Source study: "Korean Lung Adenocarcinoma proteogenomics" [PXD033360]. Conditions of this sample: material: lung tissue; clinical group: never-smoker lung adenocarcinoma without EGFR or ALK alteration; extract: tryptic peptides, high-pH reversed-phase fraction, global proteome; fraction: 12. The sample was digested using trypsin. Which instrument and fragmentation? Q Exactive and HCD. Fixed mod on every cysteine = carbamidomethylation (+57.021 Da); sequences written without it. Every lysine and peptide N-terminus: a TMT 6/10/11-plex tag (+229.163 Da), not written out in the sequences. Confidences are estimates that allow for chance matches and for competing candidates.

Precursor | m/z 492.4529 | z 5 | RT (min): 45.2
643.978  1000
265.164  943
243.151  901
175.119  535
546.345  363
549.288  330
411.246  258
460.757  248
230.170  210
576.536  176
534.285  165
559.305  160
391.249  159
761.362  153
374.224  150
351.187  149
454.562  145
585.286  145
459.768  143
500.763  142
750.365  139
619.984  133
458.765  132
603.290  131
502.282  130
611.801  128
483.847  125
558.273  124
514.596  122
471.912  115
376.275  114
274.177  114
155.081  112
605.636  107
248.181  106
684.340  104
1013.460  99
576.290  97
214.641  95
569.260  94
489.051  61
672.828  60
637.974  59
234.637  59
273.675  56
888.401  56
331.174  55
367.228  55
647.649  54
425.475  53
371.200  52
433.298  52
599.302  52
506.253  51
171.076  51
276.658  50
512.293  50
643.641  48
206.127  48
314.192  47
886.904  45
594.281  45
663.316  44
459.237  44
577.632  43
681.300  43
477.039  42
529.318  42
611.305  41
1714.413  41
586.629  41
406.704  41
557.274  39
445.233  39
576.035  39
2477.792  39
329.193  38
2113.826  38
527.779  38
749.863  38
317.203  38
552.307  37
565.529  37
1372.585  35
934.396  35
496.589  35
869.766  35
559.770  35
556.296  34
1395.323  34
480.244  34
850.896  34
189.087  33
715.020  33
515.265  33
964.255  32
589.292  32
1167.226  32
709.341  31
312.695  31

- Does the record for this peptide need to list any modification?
  The answer is no.

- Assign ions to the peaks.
  155.081 (int(PG)) | 175.119 (y1) | 206.127 (y3-NH3++) | 214.641 (y3++) | 230.170 (intact tag) | 265.164 (y4++) | 314.192 (y2-NH3) | 317.203 (b1) | 351.187 (y6++) | 374.224 (b2) | 406.704 (y7-H2O++) | 411.246 (y3-NH3) | 454.562 (b12+++) | 459.237 (b7++) | 489.051 (parent-NH3^5) | 500.763 (y9++) | 502.282 (b3) | 512.293 (y4-NH3) | 514.596 (y15+++) | 529.318 (y4) | 549.288 (y10++) | 559.305 (b4) | 559.770 (b10++) | 569.260 (int(PGIEGD)) | 586.629 (b16+++) | 594.281 (b11-H2O++) | 603.290 (b11++) | 605.636 (b17+++) | 643.978 (b18+++) | 672.828 (b12-NH3++) | 684.340 (y6-NH3) | 749.863 (b14-NH3++) | 761.362 (b6)

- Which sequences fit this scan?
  {"SGQGSDRGSGSRPGIEGDTPRR": "high"}

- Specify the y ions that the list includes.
  y1, y3, y4, y6, y9, y10 and y15.

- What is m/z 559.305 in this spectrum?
  The annotation at m/z 559.305 is b4, which stands for the first 4 residues (SGQG), charge 1+.

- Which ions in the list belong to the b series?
  b1, b2, b3, b4, b6, b7, b10, b11, b12, b16, b17 and b18.

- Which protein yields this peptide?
  Isoform LCRMP-4 of Dihydropyrimidinase-related protein 3 (DPYSL3, Q14195-2), residues 67 to 88.